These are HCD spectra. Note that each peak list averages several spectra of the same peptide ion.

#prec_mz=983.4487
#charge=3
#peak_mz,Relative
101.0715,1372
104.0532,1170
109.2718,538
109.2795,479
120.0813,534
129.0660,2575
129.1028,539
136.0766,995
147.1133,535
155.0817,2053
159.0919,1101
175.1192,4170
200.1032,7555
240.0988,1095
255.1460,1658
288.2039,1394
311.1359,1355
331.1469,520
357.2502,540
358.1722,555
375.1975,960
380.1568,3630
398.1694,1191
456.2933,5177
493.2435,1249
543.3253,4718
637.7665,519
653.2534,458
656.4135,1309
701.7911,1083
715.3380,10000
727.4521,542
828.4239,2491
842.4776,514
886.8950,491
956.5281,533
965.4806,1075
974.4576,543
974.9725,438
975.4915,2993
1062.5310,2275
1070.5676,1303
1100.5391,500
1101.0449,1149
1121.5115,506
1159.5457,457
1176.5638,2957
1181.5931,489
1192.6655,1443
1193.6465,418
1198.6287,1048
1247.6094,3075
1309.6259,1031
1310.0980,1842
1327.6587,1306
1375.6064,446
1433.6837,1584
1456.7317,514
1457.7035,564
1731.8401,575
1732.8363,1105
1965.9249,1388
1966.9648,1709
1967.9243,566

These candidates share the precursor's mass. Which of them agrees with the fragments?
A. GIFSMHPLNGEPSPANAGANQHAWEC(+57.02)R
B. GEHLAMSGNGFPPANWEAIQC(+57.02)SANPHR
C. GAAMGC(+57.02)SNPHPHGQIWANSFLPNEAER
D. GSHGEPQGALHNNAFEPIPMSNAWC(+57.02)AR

GAAMGC(+57.02)SNPHPHGQIWANSFLPNEAER, candidate C. Matching the b and y ions to the spectrum gives 1 for A, 1 for B, 18 for C and 1 for D.

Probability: 99%
Assigned peaks: y6+ = 715.34, b3+ = 200.10, y1+ = 175.12, y11+ = 1247.61, y8+ = 975.49, y10+ = 1176.56, b2+ = 129.07, y7+ = 828.42, y9+ = 1062.53, y12+ = 1433.68, a2+ = 101.07, M immonium = 104.05, y19++ M+1 = 1101.04, y15+ M+1 = 1732.84, W immonium = 159.09, b14++ = 701.79, y3+ = 375.20, y15+ = 1731.84, y6++ = 358.17, F immonium = 120.08, b4+ = 331.15, b13++ = 637.77, y19++ = 1100.54, b17++ = 886.90, y10-NH3+ = 1159.55, y17-NH3++ = 974.97